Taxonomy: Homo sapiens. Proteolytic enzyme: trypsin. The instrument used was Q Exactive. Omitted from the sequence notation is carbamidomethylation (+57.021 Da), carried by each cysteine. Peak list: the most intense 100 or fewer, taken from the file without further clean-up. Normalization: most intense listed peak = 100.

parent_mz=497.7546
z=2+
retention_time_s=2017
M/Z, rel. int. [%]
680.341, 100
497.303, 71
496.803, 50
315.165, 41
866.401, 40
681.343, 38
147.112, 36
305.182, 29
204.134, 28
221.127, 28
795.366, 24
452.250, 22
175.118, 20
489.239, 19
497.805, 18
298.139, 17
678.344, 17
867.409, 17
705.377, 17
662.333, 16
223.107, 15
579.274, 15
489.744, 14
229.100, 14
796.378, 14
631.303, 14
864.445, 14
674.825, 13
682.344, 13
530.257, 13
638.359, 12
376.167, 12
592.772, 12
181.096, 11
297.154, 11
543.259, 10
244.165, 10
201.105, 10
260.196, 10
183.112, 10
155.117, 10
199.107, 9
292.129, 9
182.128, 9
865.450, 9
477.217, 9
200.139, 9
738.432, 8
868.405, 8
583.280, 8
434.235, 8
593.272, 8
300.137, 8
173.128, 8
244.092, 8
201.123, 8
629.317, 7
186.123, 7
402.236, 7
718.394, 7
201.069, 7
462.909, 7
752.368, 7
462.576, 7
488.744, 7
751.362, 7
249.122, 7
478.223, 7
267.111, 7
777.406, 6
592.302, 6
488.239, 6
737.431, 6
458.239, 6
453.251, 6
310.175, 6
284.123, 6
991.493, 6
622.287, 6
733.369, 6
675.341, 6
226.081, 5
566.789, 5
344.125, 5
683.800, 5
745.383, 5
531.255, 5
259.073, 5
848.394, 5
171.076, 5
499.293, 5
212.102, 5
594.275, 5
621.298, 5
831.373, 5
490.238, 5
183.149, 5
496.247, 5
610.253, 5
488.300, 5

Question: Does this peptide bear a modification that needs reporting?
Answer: No, nothing to report.

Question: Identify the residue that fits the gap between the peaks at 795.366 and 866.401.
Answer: Delta = 71.035; match: alanine (A) (residue mass 71.037).

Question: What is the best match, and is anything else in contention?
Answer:
- KADPMFTGK - near certain

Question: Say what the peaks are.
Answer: y6 at 680.34; b3 at 315.17; y8 at 866.40; y6 13C at 681.34; y1 at 147.11; y3 at 305.18; y2 at 204.13; internal FT-28 at 221.13; y7 at 795.37; y4 at 452.25; p-17^2 at 489.24; b3-17 at 298.14; y8 13C at 867.41; y6-18 at 662.33; p-17^2 13C at 489.74; internal PM at 229.10; y6 13C2 at 682.34; internal PMF at 376.17; b3-18 at 297.15; b5 at 543.26; internal PM-28 at 201.11; b2-17 at 183.11; b2-18 at 182.13; internal PMFT at 477.22; b2 at 200.14; y8 13C2 at 868.41; y4-18 at 434.24; y2-18 at 186.12; p-18^2 at 488.74; internal FT at 249.12; y4 13C at 453.25; internal ADP at 284.12; internal DPM at 344.13; b8 at 848.39; b8-17 at 831.37

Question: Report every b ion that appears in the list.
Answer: b2, b3, b5 and b8.